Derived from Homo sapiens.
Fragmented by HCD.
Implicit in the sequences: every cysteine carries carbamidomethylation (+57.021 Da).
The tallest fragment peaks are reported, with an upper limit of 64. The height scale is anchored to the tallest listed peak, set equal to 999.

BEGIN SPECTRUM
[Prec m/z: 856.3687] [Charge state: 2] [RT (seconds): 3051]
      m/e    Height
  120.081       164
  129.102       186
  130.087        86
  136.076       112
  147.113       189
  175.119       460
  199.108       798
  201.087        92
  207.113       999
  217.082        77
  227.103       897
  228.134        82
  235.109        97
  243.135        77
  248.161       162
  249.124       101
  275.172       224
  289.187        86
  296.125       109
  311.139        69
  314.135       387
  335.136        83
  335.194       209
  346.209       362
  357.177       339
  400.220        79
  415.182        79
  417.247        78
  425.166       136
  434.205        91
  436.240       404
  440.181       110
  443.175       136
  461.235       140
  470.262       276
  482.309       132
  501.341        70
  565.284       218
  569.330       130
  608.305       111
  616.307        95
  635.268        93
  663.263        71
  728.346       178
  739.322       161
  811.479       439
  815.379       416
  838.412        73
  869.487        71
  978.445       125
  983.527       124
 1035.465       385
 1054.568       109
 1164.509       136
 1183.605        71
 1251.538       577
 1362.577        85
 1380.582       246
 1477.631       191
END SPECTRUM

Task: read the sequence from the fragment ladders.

The neutral mass of the precursor (m/z 856.3687, 2+) is 1710.723 Da.

We read the y series from the C-terminus, starting from water plus a proton (19.018):
y1 147.113: +128.095 = K
y2 248.161: +101.048 = T
y3 335.194: +87.033 = S
y4 436.240: +101.046 = T
y5 565.284: +129.044 = E
y6 728.346: +163.062 = Y
y7 815.379: +87.033 = S
y8 978.445: +163.066 = Y
y9 1035.465: +57.020 = G
y10 1164.509: +129.044 = E
y11 1251.538: +87.029 = S
y12 1380.582: +129.044 = E
y13 1477.631: +97.049 = P
Intact peptide (MH+) less the final y ion: 234.10 = a gap that fits A + Y, or F + S, or H + P (order open)

The steps fix <234.10>PESEGYSYETSTK, where a mass stands for residues that they leave open.

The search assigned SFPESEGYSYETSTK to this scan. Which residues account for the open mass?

The gap of 234.10 is SF, calculated 234.100.
The peptide's calculated mass is 1710.726 Da.

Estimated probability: 0.99
Peak labels: 120.081: immonium F, 129.102: y1-H2O, 130.087: y1-NH3, 136.076: immonium Y, 147.113: y1, 199.108: int. PE-CO, 207.113: a2, 217.082: int. ES, 227.103: int. PE, 235.109: b2, 248.161: y2, 296.125: int. PES-H2O, 314.135: int. PES, 335.194: y3, 436.240: y4, 443.175: int. PESE, 565.284: y5, 663.263: int. PESEGY, 728.346: y6, 739.322: y13^2, 815.379: y7, 978.445: y8, 1035.465: y9, 1164.509: y10, 1251.538: y11, 1362.577: y12-H2O, 1380.582: y12, 1477.631: y13
Another precursor seems to contribute: EALSQEAGGPEVQQLR (2+, m/z 856.43): 175.119: y1, 201.087: b2, 869.487: y7, 983.527: y9, 1054.568: y10, 1183.605: y11